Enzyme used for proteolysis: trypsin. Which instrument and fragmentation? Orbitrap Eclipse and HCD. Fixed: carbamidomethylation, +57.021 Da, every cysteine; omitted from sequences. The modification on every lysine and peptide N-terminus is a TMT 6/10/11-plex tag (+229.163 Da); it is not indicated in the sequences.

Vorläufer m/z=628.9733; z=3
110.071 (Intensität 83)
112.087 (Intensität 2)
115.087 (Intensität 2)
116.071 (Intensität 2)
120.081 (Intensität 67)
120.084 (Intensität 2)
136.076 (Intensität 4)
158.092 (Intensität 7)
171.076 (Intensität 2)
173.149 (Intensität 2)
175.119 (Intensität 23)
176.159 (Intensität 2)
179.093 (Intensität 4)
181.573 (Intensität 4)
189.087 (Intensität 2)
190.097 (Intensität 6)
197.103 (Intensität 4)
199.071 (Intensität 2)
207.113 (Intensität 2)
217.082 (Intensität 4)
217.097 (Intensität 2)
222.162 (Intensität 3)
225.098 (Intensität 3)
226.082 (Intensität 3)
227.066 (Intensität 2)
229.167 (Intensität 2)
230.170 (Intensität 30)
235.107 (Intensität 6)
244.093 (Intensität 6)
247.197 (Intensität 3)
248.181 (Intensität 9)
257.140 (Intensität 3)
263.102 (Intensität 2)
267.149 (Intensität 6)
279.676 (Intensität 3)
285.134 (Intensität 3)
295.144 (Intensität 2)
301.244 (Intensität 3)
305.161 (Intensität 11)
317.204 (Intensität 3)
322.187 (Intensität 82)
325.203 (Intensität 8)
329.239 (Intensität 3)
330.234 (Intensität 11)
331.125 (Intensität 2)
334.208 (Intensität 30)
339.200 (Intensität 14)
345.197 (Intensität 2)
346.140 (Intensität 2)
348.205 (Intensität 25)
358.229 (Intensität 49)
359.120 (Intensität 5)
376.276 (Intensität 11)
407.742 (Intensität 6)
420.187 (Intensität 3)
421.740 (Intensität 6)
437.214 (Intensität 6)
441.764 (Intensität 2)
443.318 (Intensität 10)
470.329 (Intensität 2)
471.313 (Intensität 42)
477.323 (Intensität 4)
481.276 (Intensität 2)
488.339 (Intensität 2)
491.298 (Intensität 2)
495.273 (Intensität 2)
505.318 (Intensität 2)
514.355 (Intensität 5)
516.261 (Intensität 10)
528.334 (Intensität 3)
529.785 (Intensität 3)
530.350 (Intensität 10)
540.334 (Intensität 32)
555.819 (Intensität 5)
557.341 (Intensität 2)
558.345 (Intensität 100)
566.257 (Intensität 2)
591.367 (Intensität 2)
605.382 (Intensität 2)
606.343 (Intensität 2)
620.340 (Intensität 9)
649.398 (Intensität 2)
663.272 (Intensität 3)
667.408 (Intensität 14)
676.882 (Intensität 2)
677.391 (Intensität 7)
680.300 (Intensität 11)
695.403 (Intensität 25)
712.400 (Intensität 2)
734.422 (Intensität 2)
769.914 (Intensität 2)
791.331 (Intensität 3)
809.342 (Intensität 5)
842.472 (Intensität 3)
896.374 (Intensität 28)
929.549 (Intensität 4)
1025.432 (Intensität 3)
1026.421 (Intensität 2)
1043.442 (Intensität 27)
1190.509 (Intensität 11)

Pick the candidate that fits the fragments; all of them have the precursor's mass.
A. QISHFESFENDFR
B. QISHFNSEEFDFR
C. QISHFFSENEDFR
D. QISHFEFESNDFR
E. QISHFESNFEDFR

Answer: C, QISHFFSENEDFR. Compare the matched b and y ions: 14 for A, 12 for B, 17 for C, 12 for D and 14 for E.

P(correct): 99%
Fragment ions: {"b3": 558.345, "immonium H": 110.071, "y2": 322.187, "immonium F": 120.081, "b1": 358.229, "b2": 471.313, "b3-H2O": 540.334, "intact tag": 230.170, "y7": 896.374, "y8": 1043.442, "b4^2": 348.205, "b4": 695.403, "y1": 175.119, "b4-H2O^2": 339.200, "a4": 667.408, "y9": 1190.509, "a1": 330.234, "y2-NH3": 305.161, "y5": 680.300, "a3": 530.350, "a2": 443.318, "b4-H2O": 677.391, "y1-NH3": 158.092, "internal-EN": 244.093, "internal-FF-CO": 267.149, "b5^2": 421.740, "y3": 437.214, "internal-FS": 235.107, "y6": 809.342, "internal-NED": 359.120, "internal-SE": 217.082, "internal-SH-CO": 197.103, "y5-NH3": 663.272, "y3-NH3": 420.187, "internal-HF-CO": 257.140, "internal-EN-H2O": 226.082, "y8-H2O": 1025.432, "b5": 842.472, "y6-H2O": 791.331, "internal-HF": 285.134, "internal-SH": 225.098, "b7-H2O^2": 529.785, "internal-SEN": 331.125, "y4": 566.257, "internal-SE-H2O": 199.071, "y8-NH3": 1026.421, "internal-SE-CO": 189.087, "internal-FS-CO": 207.113, "internal-FS-H2O": 217.097, "b6^2": 495.273, "internal-FF": 295.144, "internal-DF": 263.102, "immonium R-NH3": 112.087}